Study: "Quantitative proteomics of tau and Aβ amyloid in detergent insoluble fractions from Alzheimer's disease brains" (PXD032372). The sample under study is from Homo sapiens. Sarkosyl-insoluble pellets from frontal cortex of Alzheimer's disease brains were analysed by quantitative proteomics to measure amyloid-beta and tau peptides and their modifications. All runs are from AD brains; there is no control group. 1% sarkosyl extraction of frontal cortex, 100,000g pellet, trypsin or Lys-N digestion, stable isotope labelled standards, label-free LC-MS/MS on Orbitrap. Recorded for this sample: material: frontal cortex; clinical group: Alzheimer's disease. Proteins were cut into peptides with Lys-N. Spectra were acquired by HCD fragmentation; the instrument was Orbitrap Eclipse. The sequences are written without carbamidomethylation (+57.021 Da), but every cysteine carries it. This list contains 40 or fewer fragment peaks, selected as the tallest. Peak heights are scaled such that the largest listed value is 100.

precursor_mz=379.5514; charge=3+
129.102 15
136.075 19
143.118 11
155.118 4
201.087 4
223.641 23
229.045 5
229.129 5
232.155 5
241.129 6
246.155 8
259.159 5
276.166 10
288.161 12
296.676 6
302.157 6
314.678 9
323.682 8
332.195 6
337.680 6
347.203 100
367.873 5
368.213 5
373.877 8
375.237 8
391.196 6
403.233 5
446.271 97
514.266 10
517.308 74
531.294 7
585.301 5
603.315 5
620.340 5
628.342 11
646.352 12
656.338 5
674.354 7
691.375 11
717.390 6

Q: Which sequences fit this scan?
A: KKYAEAVTRA (confidence 99%)

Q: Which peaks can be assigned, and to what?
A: 129.102 -> b2²⁺, 136.075 -> imm. Y, 201.087 -> internal AE, 223.641 -> y4²⁺, 229.129 -> y2-NH3, 246.155 -> y2, 259.159 -> y5²⁺, 302.157 -> b5-NH3²⁺, 314.678 -> y6-H2O²⁺, 323.682 -> y6²⁺, 337.680 -> b6-NH3²⁺, 347.203 -> y3, 373.877 -> precursor-NH3³⁺, 403.233 -> b3-NH3, 446.271 -> y4, 517.308 -> y5, 603.315 -> b5-NH3, 620.340 -> b5, 628.342 -> y6-H2O, 646.352 -> y6, 674.354 -> b6-NH3, 691.375 -> b6, 717.390 -> y7

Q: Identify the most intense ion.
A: The peak at m/z 347.203 is y3: the last 3 residues (TRA), charge 1+.

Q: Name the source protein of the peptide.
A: Phosphoglycerate kinase 1 (PGK1, P00558), residues 322 to 331.

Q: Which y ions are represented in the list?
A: y2, y3, y4, y5, y6 and y7.

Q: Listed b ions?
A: b2, b5 and b6.